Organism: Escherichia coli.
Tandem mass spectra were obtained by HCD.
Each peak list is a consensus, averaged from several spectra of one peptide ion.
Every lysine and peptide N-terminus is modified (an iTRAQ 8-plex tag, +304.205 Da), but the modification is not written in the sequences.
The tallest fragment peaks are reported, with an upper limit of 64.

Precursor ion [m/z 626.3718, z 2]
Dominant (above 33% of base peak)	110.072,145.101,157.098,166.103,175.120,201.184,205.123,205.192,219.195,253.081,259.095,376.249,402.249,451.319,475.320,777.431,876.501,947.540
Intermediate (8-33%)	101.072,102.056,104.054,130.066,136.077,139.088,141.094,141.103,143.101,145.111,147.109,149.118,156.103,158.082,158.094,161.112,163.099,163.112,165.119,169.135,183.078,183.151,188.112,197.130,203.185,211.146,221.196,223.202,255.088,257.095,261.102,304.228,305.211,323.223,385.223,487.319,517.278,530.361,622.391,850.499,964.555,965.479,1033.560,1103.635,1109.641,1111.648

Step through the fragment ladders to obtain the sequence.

The precursor, m/z 626.3718 with charge state 2+, has neutral mass 1250.729 Da.

The y series is read from the C-terminus and starts from water plus a proton (19.018):
y1 175.120: +156.102 = R
y3 402.249: +227.129 = a gap that could be A + R, or L/I + N, or Q + V
y4 517.278: +115.029 = D
y6 777.431: +260.153 = a gap that could be F + L/I
y7 876.501: +99.070 = V
Last y ion to MH+: 375.24 = A with the terminal +304.21

b-ion ladder, read starting at the N-terminus, from a single proton (1.007):
b1 376.249: +375.242 = A with the terminal +304.21
b2 475.320: +99.071 = V
b3 622.391: +147.071 = F
b5 850.499: +228.108 = a gap that could be D + L/I, or E + V, or M + P
b6 964.555: +114.056 = N
Step from the last b ion to MH+ less water: 269.17 = a gap that could be L/I + R

Joining the ladders at b 622.391 and y 517.278: 113.07 = L/I
Joining the ladders at b 964.555 and y 175.120: 113.07 = L/I

AVFIDNIR, calculated mass 1250.729 Da, is the peptide that was matched. These steps cannot tell L from I.

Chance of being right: 99%
Assignments: 158.094 (y1-NH3) | 175.120 (y1) | 305.211 (tag ion) | 376.249 (b1) | 385.223 (y3-NH3) | 402.249 (y3) | 475.320 (b2) | 517.278 (y4) | 622.391 (b3) | 777.431 (y6) | 850.499 (b5) | 876.501 (y7) | 964.555 (b6)